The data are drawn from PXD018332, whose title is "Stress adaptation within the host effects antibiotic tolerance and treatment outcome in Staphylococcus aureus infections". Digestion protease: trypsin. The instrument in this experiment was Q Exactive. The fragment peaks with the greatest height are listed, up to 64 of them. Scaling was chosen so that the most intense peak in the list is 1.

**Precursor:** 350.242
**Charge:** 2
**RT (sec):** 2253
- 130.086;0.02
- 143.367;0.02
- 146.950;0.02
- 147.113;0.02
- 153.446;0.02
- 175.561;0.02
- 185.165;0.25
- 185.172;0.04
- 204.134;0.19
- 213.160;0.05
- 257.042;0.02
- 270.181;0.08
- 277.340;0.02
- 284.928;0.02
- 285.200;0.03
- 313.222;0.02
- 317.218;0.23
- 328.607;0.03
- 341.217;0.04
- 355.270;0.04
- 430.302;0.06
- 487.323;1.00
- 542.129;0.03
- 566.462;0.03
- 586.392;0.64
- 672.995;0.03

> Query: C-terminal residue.
Lysine, K.

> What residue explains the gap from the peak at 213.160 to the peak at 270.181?
The gap equals 57.021 and corresponds to glycine (G), which has a residue mass of 57.021.

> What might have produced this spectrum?
IVGLIGK, highly likely

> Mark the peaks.
487.323 (y5), 586.392 (y6), 185.165 (a2), 317.218 (y3), 204.134 (y2), 270.181 (b3), 430.302 (y4), 213.160 (b2), 341.217 (GLIG internal), 147.113 (y1), 130.086 (y1-NH3)

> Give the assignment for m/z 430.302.
The peak at m/z 430.302 is y4: the last 4 residues (LIGK), charge 1+.